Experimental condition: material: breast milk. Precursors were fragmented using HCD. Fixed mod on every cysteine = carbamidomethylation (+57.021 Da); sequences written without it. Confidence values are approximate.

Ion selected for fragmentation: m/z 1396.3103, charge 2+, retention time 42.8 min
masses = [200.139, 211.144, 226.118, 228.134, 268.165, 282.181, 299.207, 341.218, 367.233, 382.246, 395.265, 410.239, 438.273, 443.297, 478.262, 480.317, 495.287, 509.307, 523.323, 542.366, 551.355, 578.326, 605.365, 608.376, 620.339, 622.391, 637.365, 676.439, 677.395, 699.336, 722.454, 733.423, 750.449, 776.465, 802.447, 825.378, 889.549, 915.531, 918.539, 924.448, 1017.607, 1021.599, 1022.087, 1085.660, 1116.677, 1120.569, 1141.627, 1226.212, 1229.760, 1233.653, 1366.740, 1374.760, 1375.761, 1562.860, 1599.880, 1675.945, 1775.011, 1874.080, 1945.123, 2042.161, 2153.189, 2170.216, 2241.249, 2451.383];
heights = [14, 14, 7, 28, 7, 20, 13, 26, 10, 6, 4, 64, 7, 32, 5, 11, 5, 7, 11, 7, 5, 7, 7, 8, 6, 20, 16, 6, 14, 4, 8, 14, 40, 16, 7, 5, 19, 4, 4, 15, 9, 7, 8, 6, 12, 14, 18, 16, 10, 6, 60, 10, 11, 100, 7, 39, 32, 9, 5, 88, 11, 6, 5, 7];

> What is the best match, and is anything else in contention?
NILPLAQPAVVLPVPQPEIMEVPKAK
Probability: 99%

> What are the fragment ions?
200.139 (a2), 211.144 (int LP), 226.118 (int QP), 228.134 (b2), 268.165 (int PAV), 282.181 (int PLA), 341.218 (b3), 367.233 (int PAVV), 395.265 (int LPLA), 410.239 (int PLAQ), 438.273 (b4), 443.297 (y4), 480.317 (int PAVVL), 542.366 (y5), 551.355 (b5), 578.326 (int PLAQPA), 605.365 (b6-NH3), 622.391 (b6), 699.336 (int PEIMEV), 722.454 (a7), 733.423 (b7-NH3), 750.449 (b7), 802.447 (y7), 915.531 (y8), 918.539 (b9), 1017.607 (b10), 1116.677 (b11), 1141.627 (y10), 1226.212 (y23++), 1229.760 (b12), 1366.740 (y12), 1562.860 (y14), 1675.945 (y15), 1775.011 (y16), 1874.080 (y17), 1945.123 (y18), 2042.161 (y19), 2153.189 (y20-NH3), 2170.216 (y20), 2241.249 (y21), 2451.383 (y23)

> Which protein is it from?
Beta-casein (CSN2, P05814), residues 80 to 105.